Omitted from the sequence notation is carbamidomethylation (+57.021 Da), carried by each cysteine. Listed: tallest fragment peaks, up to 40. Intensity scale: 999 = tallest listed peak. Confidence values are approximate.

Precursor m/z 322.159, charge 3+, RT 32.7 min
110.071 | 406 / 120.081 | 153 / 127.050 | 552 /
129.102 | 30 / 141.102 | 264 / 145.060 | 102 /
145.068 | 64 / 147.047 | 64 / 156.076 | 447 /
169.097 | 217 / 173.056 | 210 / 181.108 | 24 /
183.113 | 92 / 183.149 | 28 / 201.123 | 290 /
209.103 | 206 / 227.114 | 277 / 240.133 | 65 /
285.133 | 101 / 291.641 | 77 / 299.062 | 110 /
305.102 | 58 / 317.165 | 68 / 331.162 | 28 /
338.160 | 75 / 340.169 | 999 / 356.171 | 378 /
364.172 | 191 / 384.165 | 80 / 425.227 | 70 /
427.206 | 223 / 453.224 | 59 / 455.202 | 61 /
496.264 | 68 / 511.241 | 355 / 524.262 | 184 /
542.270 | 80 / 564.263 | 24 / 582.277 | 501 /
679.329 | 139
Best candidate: GDLPAFHAH
Certainty: 99%
Formula: C44H61N13O12
Backbone bonds with an ion: 7 of 8
Neutral mass: 963.455 Da
Order taken from the database: G1-D2
Annotation: imm(H) = 110.07, imm(F) = 120.08, internal PA-CO = 141.10, a2+ = 145.06, y1+ = 156.08, internal PA = 169.10, b2+ = 173.06, y2-H2O+ = 209.10, y2+ = 227.11, internal FH = 285.13, y5++ = 291.64, y6++ = 340.17, internal AFH = 356.17, y3+ = 364.17, internal AFHA = 427.21, internal PAFH = 453.22, y4+ = 511.24, internal PAFHA = 524.26, y5+ = 582.28, y6+ = 679.33

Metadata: Source organism: Homo sapiens. Peptides were fragmented with HCD.